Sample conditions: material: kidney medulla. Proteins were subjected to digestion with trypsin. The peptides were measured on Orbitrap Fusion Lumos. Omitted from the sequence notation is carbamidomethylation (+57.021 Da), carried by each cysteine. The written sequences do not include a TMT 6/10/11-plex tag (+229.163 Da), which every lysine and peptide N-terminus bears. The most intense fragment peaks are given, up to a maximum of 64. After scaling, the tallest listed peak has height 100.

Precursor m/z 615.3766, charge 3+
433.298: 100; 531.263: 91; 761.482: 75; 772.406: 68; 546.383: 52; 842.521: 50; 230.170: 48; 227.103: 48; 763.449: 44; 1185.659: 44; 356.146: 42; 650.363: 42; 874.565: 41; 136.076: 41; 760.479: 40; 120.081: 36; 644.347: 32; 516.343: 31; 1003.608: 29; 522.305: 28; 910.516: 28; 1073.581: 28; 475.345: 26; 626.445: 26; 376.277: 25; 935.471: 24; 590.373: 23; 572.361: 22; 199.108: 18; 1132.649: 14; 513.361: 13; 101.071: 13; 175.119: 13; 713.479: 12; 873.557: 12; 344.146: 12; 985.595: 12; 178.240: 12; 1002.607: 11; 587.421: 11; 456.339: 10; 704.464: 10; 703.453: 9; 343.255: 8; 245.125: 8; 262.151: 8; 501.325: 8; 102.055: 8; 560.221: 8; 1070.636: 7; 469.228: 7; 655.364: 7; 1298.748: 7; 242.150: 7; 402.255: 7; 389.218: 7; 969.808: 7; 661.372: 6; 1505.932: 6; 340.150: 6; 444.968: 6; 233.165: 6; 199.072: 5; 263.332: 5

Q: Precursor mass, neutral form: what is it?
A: It comes to 1843.108 Da, via (m/z − 1.00728) × 3.

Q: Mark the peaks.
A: y1 (376.277), y2 (433.298), y3 (546.383), y7 (1002.607), b1 (343.255), b2 (456.339), b3 (513.361), b4 (626.445), b5 (713.479), b6 (842.521), b8 (1070.636), b9 (1185.659), b10 (1298.748), internal-LDD (344.146), immonium E (102.055), whole tag (230.170)

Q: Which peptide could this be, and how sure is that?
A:
#1 LLGLSELDDLLGK (0.99)

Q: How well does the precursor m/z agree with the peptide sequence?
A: Expected m/z 615.3763; deviation +0.4 ppm.

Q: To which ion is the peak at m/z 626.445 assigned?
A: m/z 626.445 is labelled b4, which refers to the first 4 residues (LLGL), charge 1+.

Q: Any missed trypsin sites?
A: No site was missed.

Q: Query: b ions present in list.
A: b1, b2, b3, b4, b5, b6, b8, b9 and b10.